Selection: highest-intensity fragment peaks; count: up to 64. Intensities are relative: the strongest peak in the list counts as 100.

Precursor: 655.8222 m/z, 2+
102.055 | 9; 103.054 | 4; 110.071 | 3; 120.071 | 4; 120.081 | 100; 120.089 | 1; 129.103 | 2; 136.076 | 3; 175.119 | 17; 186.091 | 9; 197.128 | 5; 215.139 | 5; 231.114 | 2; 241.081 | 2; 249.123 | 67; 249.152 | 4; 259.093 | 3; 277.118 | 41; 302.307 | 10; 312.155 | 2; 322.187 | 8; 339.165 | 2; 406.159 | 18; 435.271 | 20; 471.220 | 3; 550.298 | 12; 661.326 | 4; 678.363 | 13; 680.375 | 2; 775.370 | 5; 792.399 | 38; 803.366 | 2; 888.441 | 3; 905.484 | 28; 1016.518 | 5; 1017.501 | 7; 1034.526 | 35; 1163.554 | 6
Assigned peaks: 120.081: Imm-F, 249.123: a2, 277.118: b2, 792.399: y6, 1034.526: y8, 905.484: y7, 435.271: y3, 406.159: b3, 175.119: y1, 678.363: y5, 550.298: y4, 102.055: Imm-E, 322.187: y2, 1017.501: y8-NH3, 1016.518: y8-H2O, 775.370: y6-NH3, 661.326: y5-NH3, 259.093: internal EE, 471.220: internal LNQD, 241.081: internal EE-H2O
Best match: FEELNQDLFR
Probability correct: 0.99
Mods: none
Chemical formula: C59H87N15O19
Calculated monoisotopic mass: 1309.6303 Da
Mass error: -0.3 ppm
Explained intensity: 86%
Bond coverage: 8 of 9
Measured neutral mass: 1309.630 Da
Residues whose order the peaks leave open: F1-E2

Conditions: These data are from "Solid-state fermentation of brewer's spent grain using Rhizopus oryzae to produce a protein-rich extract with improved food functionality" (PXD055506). Organisms in this study: Hordeum vulgare and Rhizopus arrhizus. Proteins extracted in iST PreOmics Lyse buffer with focused ultrasonication, digested with the iST PreOmics kit; LC-MS/MS on a Q Exactive HF. Experimental condition: treatment: solid-state fermentation with Rhizopus oryzae; material: brewer's spent grain. Peptides were generated by digestion with trypsin. Measured on Q Exactive HF (HCD).